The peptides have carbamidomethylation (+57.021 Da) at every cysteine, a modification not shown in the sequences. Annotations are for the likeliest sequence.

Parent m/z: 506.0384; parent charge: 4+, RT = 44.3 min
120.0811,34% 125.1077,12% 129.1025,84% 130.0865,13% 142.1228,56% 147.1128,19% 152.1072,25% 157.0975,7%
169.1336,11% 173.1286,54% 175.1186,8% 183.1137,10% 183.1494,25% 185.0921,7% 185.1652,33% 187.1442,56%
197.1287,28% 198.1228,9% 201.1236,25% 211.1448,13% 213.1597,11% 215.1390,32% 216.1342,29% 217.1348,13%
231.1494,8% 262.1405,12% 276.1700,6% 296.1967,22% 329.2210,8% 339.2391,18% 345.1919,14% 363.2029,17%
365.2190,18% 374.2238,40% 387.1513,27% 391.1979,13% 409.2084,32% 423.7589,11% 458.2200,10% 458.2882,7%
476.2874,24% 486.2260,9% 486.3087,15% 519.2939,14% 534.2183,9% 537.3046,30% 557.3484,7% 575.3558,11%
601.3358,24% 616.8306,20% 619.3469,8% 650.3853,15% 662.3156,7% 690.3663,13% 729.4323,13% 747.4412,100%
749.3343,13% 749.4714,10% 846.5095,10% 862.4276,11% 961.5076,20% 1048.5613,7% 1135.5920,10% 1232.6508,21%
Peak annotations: 120.0811: Imm-F, 129.1025: y1-H2O, 130.0865: y1-NH3, 147.1128: y1, 157.0975: int(PS-CO), 173.1286: int(TV-CO), 183.1137: int(TV-H2O), 183.1494: int(PI-CO), 185.0921: int(PS), 185.1652: int(VL-CO), 187.1442: a2, 197.1287: b2-H2O, 198.1228: int(SK-H2O), 201.1236: int(TV), 211.1448: int(PI), 213.1597: int(VL), 215.1390: b2, 216.1342: int(SK), 262.1405: y2, 276.1700: int(KF), 296.1967: b3-H2O, 329.2210: int(LSK), 339.2391: int(PIK), 345.1919: int(SKF-H2O), 363.2029: int(SKF), 365.2190: y6-H2O++, 374.2238: y6++, 387.1513: int(PSSD), 391.1979: y3-H2O, 409.2084: y3, 423.7589: y7++, 476.2874: int(LSKF), 486.3087: int(PIKF), 519.2939: y4-H2O, 537.3046: y4, 601.3358: int(PIKFD), 616.8306: y11++, 650.3853: y5, 690.3663: y12++, 729.4323: y6-H2O, 747.4412: y6, 846.5095: y7, 1048.5613: y9, 1135.5920: y10, 1232.6508: y11
Interpretation: LTVLSKFPSSDVPIKFDK (99%)
PTMs: none
Elemental formula: C95H153N21O27
Monoisotopic mass: 2020.1245 Da
Precursor mass error: +0.0 ppm
Intensity explained: 80%
Bonds covered: 12 of 17
Species: Homo sapiens
Precursor neutral mass: 2020.124 Da

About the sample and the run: The biological source of the sample is Homo sapiens. Peptide fragmentation: HCD.